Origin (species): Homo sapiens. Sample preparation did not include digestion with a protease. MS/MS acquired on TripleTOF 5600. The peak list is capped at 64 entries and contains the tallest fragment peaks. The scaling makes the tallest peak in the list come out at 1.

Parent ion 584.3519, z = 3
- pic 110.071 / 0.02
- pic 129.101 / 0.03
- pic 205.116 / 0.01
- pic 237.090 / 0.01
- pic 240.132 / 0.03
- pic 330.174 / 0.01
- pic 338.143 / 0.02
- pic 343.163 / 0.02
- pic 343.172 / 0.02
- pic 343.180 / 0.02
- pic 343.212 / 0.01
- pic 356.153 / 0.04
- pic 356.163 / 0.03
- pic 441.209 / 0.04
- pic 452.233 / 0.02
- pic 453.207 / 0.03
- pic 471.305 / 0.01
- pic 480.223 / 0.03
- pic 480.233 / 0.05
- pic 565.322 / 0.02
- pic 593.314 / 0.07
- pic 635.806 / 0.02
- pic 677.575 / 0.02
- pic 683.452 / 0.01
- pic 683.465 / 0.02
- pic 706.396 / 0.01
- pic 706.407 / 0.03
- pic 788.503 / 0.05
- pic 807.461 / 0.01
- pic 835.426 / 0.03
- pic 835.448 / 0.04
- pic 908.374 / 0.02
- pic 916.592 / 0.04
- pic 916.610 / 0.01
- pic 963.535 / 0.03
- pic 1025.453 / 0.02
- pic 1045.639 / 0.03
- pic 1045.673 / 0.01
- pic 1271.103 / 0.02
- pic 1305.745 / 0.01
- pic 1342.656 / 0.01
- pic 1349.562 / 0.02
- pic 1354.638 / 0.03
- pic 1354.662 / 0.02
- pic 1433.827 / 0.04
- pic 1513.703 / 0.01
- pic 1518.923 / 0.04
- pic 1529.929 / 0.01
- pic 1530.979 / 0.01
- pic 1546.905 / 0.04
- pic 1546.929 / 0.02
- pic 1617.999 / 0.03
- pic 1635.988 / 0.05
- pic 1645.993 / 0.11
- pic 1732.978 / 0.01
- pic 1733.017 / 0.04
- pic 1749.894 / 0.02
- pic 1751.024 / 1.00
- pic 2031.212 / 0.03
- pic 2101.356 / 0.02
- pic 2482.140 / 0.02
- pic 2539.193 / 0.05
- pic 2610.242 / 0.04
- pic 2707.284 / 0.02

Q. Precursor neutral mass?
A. That works out to 1750.034 Da: (m/z − 1.00728) × 3.

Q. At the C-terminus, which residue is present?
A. It is serine (S).

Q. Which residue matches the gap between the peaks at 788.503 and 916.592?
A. Delta = 128.089; match: lysine (K) (residue mass 128.095).

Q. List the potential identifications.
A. DARHLIEKSVRKIVS
Est. probability: 0.99

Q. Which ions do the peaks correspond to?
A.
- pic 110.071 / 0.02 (imm H)
- pic 129.101 / 0.03 (none)
- pic 205.116 / 0.01 (y(2))
- pic 237.090 / 0.01 (none)
- pic 240.132 / 0.03 (none)
- pic 330.174 / 0.01 (none)
- pic 338.143 / 0.02 (none)
- pic 343.163 / 0.02 (none)
- pic 343.172 / 0.02 (b(3))
- pic 343.180 / 0.02 (none)
- pic 343.212 / 0.01 (internal SVR)
- pic 356.153 / 0.04 (none)
- pic 356.163 / 0.03 (none)
- pic 441.209 / 0.04 (none)
- pic 452.233 / 0.02 (a(4))
- pic 453.207 / 0.03 (none)
- pic 471.305 / 0.01 (internal KSVR)
- pic 480.223 / 0.03 (none)
- pic 480.233 / 0.05 (b(4))
- pic 565.322 / 0.02 (a(5))
- pic 593.314 / 0.07 (b(5))
- pic 635.806 / 0.02 (none)
- pic 677.575 / 0.02 (none)
- pic 683.452 / 0.01 (y(6)-H2O)
- pic 683.465 / 0.02 (none)
- pic 706.396 / 0.01 (b(6))
- pic 706.407 / 0.03 (none)
- pic 788.503 / 0.05 (y(7))
- pic 807.461 / 0.01 (none)
- pic 835.426 / 0.03 (none)
- pic 835.448 / 0.04 (b(7))
- pic 908.374 / 0.02 (none)
- pic 916.592 / 0.04 (y(8))
- pic 916.610 / 0.01 (none)
- pic 963.535 / 0.03 (b(8))
- pic 1025.453 / 0.02 (none)
- pic 1045.639 / 0.03 (y(9))
- pic 1045.673 / 0.01 (none)
- pic 1271.103 / 0.02 (none)
- pic 1305.745 / 0.01 (b(11))
- pic 1342.656 / 0.01 (none)
- pic 1349.562 / 0.02 (none)
- pic 1354.638 / 0.03 (none)
- pic 1354.662 / 0.02 (none)
- pic 1433.827 / 0.04 (b(12))
- pic 1513.703 / 0.01 (none)
- pic 1518.923 / 0.04 (a(13))
- pic 1529.929 / 0.01 (b(13)-NH3)
- pic 1530.979 / 0.01 (none)
- pic 1546.905 / 0.04 (none)
- pic 1546.929 / 0.02 (b(13))
- pic 1617.999 / 0.03 (y(14)-H2O)
- pic 1635.988 / 0.05 (y(14))
- pic 1645.993 / 0.11 (b(14))
- pic 1732.978 / 0.01 (none)
- pic 1733.017 / 0.04 (none)
- pic 1749.894 / 0.02 (none)
- pic 1751.024 / 1.00 (precursor)
- pic 2031.212 / 0.03 (none)
- pic 2101.356 / 0.02 (none)
- pic 2482.140 / 0.02 (none)
- pic 2539.193 / 0.05 (none)
- pic 2610.242 / 0.04 (none)
- pic 2707.284 / 0.02 (none)